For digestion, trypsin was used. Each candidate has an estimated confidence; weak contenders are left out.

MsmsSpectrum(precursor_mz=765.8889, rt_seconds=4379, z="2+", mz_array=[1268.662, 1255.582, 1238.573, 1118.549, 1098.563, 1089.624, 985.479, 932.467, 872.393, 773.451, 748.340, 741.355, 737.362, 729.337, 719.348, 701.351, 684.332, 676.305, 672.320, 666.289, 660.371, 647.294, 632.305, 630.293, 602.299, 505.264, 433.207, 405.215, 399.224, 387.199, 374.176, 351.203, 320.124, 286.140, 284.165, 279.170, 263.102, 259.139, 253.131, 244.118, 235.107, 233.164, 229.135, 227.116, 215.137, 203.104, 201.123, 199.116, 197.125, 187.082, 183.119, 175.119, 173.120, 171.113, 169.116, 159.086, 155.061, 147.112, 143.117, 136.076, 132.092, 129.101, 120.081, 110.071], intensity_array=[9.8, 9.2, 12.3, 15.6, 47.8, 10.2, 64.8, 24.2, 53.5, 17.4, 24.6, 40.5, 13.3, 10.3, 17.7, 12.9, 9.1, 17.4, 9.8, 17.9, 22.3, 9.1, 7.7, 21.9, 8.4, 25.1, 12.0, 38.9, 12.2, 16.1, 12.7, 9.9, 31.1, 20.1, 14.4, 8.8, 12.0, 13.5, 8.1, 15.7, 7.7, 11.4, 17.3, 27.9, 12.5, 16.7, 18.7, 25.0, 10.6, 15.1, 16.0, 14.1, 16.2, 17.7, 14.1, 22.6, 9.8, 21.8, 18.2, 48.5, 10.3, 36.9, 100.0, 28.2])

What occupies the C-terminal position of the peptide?
Lysine [K].

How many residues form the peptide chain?
The peptide is 14 residues long.

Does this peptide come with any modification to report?
No, there is none to report.

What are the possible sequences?
FDGIIIMGGFEGFK
Est. probability: 0.99

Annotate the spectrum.
120.081 immonium F | 129.101 y1-H2O | 147.112 y1 | 235.107 a2 | 263.102 b2 | 286.140 internal DGI | 320.124 b3 | 351.203 y3 | 399.224 internal DGII | 405.215 a4 | 433.207 b4 | 684.332 y6 | 741.355 y7 | 872.393 y8 | 985.479 y9 | 1098.563 y10 | 1268.662 y12